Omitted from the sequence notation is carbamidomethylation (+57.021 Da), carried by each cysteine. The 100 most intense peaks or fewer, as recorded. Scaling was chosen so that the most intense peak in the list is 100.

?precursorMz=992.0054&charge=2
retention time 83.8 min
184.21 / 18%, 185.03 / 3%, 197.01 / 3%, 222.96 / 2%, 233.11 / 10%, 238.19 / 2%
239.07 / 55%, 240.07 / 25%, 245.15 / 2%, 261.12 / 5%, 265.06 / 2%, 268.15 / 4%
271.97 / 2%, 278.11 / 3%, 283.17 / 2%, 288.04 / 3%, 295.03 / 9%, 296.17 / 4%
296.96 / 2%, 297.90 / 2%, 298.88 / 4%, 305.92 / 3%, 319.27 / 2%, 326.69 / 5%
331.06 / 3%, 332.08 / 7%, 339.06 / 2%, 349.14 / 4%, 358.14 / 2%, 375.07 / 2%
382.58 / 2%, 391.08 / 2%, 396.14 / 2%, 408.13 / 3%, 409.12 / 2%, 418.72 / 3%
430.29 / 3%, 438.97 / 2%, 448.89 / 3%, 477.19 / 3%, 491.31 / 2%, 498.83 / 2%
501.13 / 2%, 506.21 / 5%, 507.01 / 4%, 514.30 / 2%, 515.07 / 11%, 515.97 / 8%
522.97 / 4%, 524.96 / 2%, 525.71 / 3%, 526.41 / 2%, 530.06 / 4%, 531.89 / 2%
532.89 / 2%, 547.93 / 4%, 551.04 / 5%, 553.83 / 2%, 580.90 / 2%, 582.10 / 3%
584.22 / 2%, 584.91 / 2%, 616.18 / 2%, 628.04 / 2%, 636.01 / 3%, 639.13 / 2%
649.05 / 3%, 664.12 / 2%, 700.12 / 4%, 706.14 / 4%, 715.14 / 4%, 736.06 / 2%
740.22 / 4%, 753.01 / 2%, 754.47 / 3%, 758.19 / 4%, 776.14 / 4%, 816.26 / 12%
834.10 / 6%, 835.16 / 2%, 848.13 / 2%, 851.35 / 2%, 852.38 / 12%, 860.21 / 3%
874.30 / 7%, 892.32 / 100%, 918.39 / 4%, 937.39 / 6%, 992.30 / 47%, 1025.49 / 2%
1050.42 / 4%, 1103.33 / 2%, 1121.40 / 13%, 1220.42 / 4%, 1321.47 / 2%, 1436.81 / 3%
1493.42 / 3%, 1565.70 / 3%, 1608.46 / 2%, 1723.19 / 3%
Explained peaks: a2 (233.11); b2 (261.12); b3 (332.08); y9^2+ (525.71); y18^2+ (918.39); y8 (937.39); y9 (1050.42); y10 (1121.40); y13 (1436.81)
Best candidate: M(ox)LASAGDTVAIGTIQESFR (confidence 0.90)
Monoisotopic mass: 1981.9779 Da | Share of listed intensity explained: 9% | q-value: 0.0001

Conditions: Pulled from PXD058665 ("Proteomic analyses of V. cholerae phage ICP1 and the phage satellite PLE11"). Species in the dataset: Vibrio cholerae O1 biovar El Tor str. N16961 and Vibrio phage ICP1_2006_E. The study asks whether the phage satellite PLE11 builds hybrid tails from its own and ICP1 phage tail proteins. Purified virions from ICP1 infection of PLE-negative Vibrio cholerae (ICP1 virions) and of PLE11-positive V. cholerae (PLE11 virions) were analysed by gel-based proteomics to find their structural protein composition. Recorded for this sample: strain: ICP1_2006_Dha_E deltaCRISPR deltacas2-3; material: purified ICP1 virions; genotype: PLE-negative host; treatment: infection with ICP1_2006_Dha_E deltaCRISPR deltacas2-3 at MOI 2.5. The proteins had been digested by trypsin. Instrument: Orbitrap Fusion Lumos (fragmentation by HCD). Fragments were measured at unit resolution, so match them within 0.5 m/z.